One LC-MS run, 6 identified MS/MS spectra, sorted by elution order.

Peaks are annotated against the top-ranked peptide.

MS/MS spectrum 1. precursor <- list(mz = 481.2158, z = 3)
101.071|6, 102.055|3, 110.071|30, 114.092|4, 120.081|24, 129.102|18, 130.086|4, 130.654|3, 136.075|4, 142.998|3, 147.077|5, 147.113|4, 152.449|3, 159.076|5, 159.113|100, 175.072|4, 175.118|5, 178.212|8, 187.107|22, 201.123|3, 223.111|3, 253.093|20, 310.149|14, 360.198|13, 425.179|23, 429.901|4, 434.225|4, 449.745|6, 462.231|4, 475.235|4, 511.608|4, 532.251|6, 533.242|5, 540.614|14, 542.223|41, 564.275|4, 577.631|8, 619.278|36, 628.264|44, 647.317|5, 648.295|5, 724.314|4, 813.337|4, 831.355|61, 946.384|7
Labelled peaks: 159.113 [a2] | 831.355 [y8] | 628.264 [y12^2+] | 542.223 [y10^2+] | 619.278 [y6] | 110.071 [immonium H] | 425.179 [int. TAHD] | 187.107 [b2] | 253.093 [int. HD] | 310.149 [y6^2+] | 360.198 [y3] | 946.384 [y9] | 532.251 [y5] | 175.118 [y1] | 475.235 [y4] | 813.337 [y8-18] | 201.123 [int. VT]
Call: SVTAHDPDSGDNAR [99%]
Precursor error: +1.8 ppm
Neutral mass: 1440.626 Da
Termini: one end was not made by the enzyme
Residues whose order the peaks leave open: S1-V2, T3-A4, P7-D8, N12-A13

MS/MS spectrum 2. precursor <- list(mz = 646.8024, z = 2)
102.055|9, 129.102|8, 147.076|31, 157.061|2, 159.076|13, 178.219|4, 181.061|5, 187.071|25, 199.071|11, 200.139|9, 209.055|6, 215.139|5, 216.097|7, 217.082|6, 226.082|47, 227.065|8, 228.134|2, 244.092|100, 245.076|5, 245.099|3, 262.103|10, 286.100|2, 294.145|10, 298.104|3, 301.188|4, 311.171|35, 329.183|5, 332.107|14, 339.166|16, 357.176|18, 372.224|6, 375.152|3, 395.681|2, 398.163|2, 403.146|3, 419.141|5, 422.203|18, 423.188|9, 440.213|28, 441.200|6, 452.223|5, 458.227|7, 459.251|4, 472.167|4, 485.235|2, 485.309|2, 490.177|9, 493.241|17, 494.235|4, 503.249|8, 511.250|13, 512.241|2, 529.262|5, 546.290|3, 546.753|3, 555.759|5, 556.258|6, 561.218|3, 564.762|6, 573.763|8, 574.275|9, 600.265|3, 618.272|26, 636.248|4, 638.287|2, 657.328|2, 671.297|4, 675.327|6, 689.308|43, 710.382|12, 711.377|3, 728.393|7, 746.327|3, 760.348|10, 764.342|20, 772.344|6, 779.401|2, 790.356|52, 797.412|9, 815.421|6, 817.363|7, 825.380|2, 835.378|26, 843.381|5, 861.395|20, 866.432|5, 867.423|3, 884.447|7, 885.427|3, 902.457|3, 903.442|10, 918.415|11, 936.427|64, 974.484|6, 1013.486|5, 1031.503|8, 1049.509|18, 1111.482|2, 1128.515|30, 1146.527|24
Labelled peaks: 244.092 [b2] | 936.427 [y10] | 226.082 [b2-18] | 147.076 [y2] | 1128.515 [b11-18] | 440.213 [b4-18] | 835.378 [y9] | 187.071 [int. DA] | 1146.527 [b11] | 764.342 [y8] | 357.176 [b3] | 1049.509 [y11] | 339.166 [b3-18] | 332.107 [int. SED] | 159.076 [int. AS] | 511.250 [b5-18] | 710.382 [b7-18] | 918.415 [y10-18] | 199.071 [int. SE-18] | 262.103 [y3] | 797.412 [b8-18] | 102.055 [a1] | 200.139 [int. AK] | 573.763 [b11^2+] | 1031.503 [b10] | 227.065 [b2-17] | 216.097 [a2] | 884.447 [b9-18] | 458.227 [b4] | 728.393 [b7] | 817.363 [y9-18] | 815.421 [b8] | 441.200 [b4-17] | 372.224 [int. TAKA] | 217.082 [int. SE] | 564.762 [b11-18^2+] | 245.076 [int. ED] | 329.183 [b6^2+] | 215.139 [int. IT] | 419.141 [int. SSED] | 1013.486 [b10-18] | 529.262 [b5] | 301.188 [int. TAK] | 636.248 [y7] | 375.152 [int. ASSE] | 746.327 [y8-18] | 885.427 [b9-17] | 403.146 [int. SEDA] | 711.377 [b7-18 iso1] | 902.457 [b9] | 245.099 [b2 iso1] | 228.134 [int. NI] | 638.287 [precursor-17^2+]
Call: ENITAKASSEDAG [99%]
Precursor error: +0.8 ppm
Neutral mass: 1291.590 Da
Termini: one end was not made by the enzyme
Residues whose order the peaks leave open: E1-N2, A12-G13

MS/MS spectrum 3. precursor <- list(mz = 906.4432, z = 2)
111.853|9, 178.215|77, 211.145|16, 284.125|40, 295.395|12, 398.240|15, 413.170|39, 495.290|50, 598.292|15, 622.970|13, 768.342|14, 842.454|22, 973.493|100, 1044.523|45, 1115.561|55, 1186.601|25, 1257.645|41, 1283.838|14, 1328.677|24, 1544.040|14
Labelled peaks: 973.493 [y8] | 1115.561 [y10] | 1044.523 [y9] | 1257.645 [y12] | 284.125 [b3] | 413.170 [b4] | 1186.601 [y11] | 1328.677 [y13] | 768.342 [b9]
Call: GPEEAAAAAAPC(+57.02)NISVQR [90%]
Precursor error: +4.8 ppm
Neutral mass: 1810.872 Da
Termini: one end was not made by the enzyme
Residues whose order the peaks leave open: G1-E3, P11-R18

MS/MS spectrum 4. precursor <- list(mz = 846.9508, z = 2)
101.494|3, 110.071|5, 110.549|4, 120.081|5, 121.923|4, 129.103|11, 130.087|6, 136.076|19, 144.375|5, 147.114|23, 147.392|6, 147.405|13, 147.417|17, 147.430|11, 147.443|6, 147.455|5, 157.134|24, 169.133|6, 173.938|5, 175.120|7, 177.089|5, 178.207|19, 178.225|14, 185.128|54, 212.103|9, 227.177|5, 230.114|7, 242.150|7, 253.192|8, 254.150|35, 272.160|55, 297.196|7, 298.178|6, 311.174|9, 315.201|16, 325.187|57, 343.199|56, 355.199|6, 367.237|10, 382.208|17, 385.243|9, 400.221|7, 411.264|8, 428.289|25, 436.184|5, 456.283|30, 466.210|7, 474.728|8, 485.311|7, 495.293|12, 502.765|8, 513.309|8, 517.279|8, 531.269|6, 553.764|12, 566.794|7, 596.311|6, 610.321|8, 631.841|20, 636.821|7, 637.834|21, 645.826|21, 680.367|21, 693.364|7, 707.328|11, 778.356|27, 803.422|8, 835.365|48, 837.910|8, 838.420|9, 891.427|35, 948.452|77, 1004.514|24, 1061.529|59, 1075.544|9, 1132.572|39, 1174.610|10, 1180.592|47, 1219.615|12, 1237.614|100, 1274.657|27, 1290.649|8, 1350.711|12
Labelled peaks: 1237.614 [y12] | 325.187 [b4-18] | 343.199 [b4] | 272.160 [b3] | 185.128 [b2] | 1180.592 [y11] | 254.150 [b3-18] | 456.283 [b5] | 428.289 [a5] | 157.134 [a2] | 645.826 [b13^2+] | 315.201 [a4] | 1219.615 [b12] | 1350.711 [y13] | 495.293 [b6-18] | 838.420 [precursor-17^2+] | 385.243 [y4-18] | 212.103 [int. ASA-18] | 1290.649 [b13] | 610.321 [b12^2+] | 513.309 [b6] | 242.150 [int. ALG] | 693.364 [b14-18^2+] | 466.210 [int. EQHA] | 230.114 [int. ASA] | 636.821 [b13-18^2+] | 485.311 [a6] | 355.199 [int. LGPS] | 227.177 [int. IL] | 177.089 [y2] | 110.071 [immonium H]
Call: LASALGPSQEQHAILAS [99%]
Precursor error: +1.7 ppm
Neutral mass: 1691.887 Da
Termini: one end was not made by the enzyme
Residues whose order the peaks leave open: L1-A2, P7-H12, A16-S17

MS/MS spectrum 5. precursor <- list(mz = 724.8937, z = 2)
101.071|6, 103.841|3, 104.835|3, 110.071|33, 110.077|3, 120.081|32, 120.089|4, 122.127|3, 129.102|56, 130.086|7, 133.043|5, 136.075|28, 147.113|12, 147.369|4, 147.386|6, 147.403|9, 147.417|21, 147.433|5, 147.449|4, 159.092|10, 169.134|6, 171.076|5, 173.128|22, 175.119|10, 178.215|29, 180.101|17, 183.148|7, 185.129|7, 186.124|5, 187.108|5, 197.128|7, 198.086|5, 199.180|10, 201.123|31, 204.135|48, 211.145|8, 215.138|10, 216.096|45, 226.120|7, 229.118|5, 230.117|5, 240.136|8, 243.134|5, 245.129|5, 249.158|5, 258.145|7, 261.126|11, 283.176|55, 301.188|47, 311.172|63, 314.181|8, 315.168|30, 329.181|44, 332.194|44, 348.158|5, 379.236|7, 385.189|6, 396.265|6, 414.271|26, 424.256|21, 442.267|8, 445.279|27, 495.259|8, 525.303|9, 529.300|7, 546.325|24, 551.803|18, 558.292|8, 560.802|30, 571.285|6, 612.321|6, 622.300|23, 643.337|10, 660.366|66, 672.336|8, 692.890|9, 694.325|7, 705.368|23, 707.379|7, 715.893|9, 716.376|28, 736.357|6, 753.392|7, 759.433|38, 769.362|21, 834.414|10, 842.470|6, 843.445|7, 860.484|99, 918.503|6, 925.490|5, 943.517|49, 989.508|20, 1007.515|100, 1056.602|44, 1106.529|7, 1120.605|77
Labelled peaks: 1007.515 [y9] | 860.484 [y8] | 1120.605 [y10] | 660.366 [y6] | 311.172 [b4-18] | 129.102 [y1-18] | 943.517 [y9-64] | 204.135 [y2] | 301.188 [a4] | 216.096 [b3] | 329.181 [b4] | 332.194 [y3] | 1056.602 [y10-64] | 759.433 [y7] | 201.123 [int. SI] | 315.168 [y3-17] | 560.802 [y10^2+] | 716.376 [precursor-17^2+] | 445.279 [y4] | 414.271 [a5] | 546.325 [y5] | 173.128 [int. SI-28] | 424.256 [b5-18] | 989.508 [y9-18] | 551.803 [y10-18^2+] | 147.113 [y1] | 261.126 [int. LM(+15.99)] | 215.138 [int. TL] | 643.337 [y6-17] | 692.890 [precursor-64^2+] | 715.893 [precursor-18^2+] | 525.303 [b6-64] | 495.259 [y9-18^2+] | 672.336 [b7-18] | 314.181 [y3-18] | 240.136 [int. GSI-18] | 442.267 [b5] | 843.445 [y8-17] | 197.128 [int. TL-18] | 130.086 [y1-17] | 258.145 [int. GSI] | 529.300 [y5-17] | 842.470 [y8-18] | 101.071 [a2] | 571.285 [b6-18] | 348.158 [int. M(+15.99)TV] | 187.108 [y2-17] | 198.086 [b3-18] | 186.124 [y2-18]
Call: AGSILM(+15.99)TVNTLQGK [99%]
Precursor error: +1.6 ppm
Neutral mass: 1447.773 Da
Termini: one end was not made by the enzyme
Residues whose order the peaks leave open: A1-S3

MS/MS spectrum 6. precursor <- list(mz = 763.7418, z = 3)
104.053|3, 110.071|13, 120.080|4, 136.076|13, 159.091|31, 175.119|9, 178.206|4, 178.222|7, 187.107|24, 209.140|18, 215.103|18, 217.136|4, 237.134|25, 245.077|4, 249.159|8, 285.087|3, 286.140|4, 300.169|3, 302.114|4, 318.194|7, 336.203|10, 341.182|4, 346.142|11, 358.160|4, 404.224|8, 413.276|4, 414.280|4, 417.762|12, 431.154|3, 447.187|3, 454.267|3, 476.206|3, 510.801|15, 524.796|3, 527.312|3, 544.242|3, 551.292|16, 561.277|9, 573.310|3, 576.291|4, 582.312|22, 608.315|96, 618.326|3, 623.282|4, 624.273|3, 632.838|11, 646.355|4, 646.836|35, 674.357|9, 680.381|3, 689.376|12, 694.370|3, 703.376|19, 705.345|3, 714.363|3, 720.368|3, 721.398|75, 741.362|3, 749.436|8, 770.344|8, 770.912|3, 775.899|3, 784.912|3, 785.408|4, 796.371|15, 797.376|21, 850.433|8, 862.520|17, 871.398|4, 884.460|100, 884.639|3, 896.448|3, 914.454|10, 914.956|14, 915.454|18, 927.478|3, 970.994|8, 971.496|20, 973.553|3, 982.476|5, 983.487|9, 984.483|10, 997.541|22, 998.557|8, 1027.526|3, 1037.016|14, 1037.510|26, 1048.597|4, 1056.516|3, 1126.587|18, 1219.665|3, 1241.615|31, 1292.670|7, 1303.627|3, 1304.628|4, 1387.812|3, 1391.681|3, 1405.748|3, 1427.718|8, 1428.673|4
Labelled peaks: 884.460 [y7] | 608.315 [y5] | 721.398 [y6] | 646.836 [b11^2+] | 159.091 [immonium W] | 1241.615 [y10] | 237.134 [b2] | 997.541 [y8] | 582.312 [b10^2+] | 703.376 [b12^2+] | 209.140 [a2] | 1126.587 [y9] | 862.520 [b8] | 551.292 [y4] | 136.076 [immonium Y] | 110.071 [immonium H] | 336.203 [b3] | 175.119 [y1] | 998.557 [y8 iso1] | 404.224 [y3] | 749.436 [b7] | 1427.718 [y11] | 318.194 [b3-18] | 1292.670 [b11] | 286.140 [int. N(+0.98)GL] | 120.080 [immonium F] | 785.408 [b13^2+ iso1] | 358.160 [int. DEL] | 302.114 [int. WD] | 1048.597 [b9] | 245.077 [int. DE] | 694.370 [b12-18^2+] | 784.912 [b13^2+] | 544.242 [int. LWDE] | 1405.748 [b12] | 714.363 [y11^2+] | 775.899 [b13-18^2+] | 573.310 [b10-18^2+] | 524.796 [b9^2+] | 300.169 [int. LW] | 431.154 [int. WDE] | 705.345 [y11-18^2+] | 618.326 [b6-18]
Call: HVVKN(+0.98)GLLWDELYIGFQTR [95%]
Precursor error: +3.6 ppm
Neutral mass: 2288.204 Da
Residues whose order the peaks leave open: H1-V2, K4-L7, Q17-T18

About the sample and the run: Synthetic tryptic peptide pools, 1 h LC gradient, Orbitrap Fusion Lumos, DDA with HCD, ion trap CID, ETD fragmentation methods. Sample details: run type: standard; material: synthetic tryptic peptide pool. Fragmentation was done with HCD. Sample: chemically synthesised peptides.